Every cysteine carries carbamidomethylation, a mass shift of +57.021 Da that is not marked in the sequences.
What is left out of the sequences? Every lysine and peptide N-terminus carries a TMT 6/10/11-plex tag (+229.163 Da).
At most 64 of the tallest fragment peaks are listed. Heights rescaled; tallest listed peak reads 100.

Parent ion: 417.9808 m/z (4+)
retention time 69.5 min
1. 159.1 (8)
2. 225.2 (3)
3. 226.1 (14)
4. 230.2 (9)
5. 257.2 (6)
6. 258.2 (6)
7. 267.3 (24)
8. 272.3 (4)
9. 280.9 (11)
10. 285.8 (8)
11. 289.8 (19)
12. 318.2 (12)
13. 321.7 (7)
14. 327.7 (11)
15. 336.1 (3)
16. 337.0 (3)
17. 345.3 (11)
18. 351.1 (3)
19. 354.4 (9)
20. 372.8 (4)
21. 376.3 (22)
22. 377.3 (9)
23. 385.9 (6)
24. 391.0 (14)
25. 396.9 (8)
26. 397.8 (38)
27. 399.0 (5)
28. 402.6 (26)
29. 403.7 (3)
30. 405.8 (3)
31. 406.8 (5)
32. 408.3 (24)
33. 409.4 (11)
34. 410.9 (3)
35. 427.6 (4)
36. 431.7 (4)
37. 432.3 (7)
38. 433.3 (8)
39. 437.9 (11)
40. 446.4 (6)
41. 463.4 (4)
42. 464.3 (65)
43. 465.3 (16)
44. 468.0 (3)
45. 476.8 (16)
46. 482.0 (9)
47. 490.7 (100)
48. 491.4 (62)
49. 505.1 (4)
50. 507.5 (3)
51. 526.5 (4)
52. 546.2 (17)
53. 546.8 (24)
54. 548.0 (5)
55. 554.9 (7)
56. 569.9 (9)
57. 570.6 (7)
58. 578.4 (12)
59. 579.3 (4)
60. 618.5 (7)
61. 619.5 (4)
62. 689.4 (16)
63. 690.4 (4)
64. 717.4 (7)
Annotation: 376.3 (y1); 433.3 (y2); 354.4 (y4^2+); 397.8 (y5^2+); 490.7 (y6^2+); 327.7 (y6^3+); 554.9 (y7^2+); 464.3 (b2); 689.4 (b4); 482.0 (b6^2+ or y6-18^2+); 159.1 (immonium W); 465.3 (b2 iso1)
Peptide candidates:
  FSPQWSHHGK	0.99
PTMs: only the fixed ones; Formula: C72[13C]8H115N19[15N]2O18; Share of listed intensity explained: 39%; Bonds covered: 7 of 9; From protein: B-cell receptor CD22 (CD22, P20273); Location: 206-215; Species: Homo sapiens; Neutral mass: 1667.894 Da; Stretches of unproven order: F1-S2

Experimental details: Species of origin: Homo sapiens. The peptides come from proteins digested with trypsin. How were the spectra acquired? On Orbitrap Fusion, using CID. The fragment scans are low resolution (about ±0.5 m/z).